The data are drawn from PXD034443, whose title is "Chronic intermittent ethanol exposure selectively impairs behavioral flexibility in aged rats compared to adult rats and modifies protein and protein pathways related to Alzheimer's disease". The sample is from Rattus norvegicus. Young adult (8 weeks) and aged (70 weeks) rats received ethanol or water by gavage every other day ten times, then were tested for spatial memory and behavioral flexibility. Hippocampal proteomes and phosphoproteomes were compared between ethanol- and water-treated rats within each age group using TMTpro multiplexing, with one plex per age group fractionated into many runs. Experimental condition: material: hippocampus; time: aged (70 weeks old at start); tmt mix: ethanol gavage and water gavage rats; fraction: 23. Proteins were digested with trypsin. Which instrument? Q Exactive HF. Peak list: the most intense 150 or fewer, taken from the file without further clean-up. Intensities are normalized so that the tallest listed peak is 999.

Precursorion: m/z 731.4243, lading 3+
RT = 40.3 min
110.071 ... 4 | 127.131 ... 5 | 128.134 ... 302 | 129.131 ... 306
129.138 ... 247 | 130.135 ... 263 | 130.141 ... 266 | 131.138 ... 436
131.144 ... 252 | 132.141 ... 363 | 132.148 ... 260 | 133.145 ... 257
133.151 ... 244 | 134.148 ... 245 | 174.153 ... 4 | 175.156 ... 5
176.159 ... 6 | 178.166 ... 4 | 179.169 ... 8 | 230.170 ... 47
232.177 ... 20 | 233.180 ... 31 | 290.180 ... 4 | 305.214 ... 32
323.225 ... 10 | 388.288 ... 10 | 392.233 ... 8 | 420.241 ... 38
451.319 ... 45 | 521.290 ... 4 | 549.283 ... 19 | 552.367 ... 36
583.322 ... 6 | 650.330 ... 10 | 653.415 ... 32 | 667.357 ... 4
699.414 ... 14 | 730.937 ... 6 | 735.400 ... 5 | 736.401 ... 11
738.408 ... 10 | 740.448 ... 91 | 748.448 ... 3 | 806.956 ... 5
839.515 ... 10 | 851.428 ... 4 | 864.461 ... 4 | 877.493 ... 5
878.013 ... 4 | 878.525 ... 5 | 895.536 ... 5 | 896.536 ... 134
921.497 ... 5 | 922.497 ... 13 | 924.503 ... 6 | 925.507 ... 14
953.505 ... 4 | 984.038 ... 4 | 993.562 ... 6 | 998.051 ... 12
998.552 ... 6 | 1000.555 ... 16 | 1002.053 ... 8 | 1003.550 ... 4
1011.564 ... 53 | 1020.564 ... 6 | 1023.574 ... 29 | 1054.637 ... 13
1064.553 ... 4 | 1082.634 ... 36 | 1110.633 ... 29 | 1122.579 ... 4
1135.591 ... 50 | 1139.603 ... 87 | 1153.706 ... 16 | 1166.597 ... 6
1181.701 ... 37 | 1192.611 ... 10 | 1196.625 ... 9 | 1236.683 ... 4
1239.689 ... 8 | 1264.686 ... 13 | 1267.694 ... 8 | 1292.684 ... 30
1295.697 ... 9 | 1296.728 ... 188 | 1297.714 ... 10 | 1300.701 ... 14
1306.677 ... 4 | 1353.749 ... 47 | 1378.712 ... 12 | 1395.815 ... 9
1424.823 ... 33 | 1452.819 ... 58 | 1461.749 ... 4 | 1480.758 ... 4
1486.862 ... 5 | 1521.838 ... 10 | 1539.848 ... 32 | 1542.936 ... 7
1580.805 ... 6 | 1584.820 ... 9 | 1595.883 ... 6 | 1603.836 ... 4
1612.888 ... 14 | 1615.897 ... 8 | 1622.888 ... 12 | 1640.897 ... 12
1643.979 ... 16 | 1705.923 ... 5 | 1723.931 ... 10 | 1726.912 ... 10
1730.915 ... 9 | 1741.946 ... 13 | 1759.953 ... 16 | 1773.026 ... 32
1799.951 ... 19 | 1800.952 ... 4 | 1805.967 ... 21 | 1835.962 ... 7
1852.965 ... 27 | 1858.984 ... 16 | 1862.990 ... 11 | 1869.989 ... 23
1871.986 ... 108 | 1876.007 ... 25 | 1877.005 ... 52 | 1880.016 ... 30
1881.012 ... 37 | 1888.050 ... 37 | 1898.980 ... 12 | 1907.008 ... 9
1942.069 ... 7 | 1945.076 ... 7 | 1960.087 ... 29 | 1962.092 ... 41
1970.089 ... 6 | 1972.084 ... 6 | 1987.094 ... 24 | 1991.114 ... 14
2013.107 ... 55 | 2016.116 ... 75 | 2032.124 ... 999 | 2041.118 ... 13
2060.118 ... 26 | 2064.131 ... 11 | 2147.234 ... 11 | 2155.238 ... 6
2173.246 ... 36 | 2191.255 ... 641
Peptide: [TMTpro]-DETK[TMTpro]VDGVSTTK[TMTpro] - 0.99
Modifications: a TMTpro tag on the N-terminus, a TMTpro tag on K4 and a TMTpro tag on K12 | Elemental formula: C76[13C]21H165N17[15N]6O32 | Backbone bonds with an ion: 11 of 11 | Protein's organism: Rattus norvegicus | Residues the ladder does not order: none
What each peak is:
ion	m/z
y1	451.319
y2	552.367
y3	653.415
y4	740.448
y5	839.515
y6	896.536
y7	1011.564
y8	1110.633
y9	1542.936
y10	1643.979
y11	1773.026
b1	420.241
b2	549.283
b3	650.330
b4	1082.634
b5	1181.701
b6	1296.728
b7	1353.749
b8	1452.819
b9	1539.848
b10	1640.897
b11	1741.946
y6-H2O	878.525
y7-H2O	993.562
y11-H2O 2+	878.013
b9-H2O	1521.838
b10-H2O	1622.888
b11-H2O	1723.931
a2	521.290
a4	1054.637
a5	1153.706
a8	1424.823
internal TK[TMTpro]VD	748.448
cleaved tag	305.214
tag reporter	127.131
tag reporter	128.134
tag reporter	129.131
tag reporter	129.138
tag reporter	130.135
tag reporter	130.141
tag reporter	131.138
tag reporter	131.144
tag reporter	132.141
tag reporter	132.148
tag reporter	133.145
tag reporter	133.151
tag reporter	134.148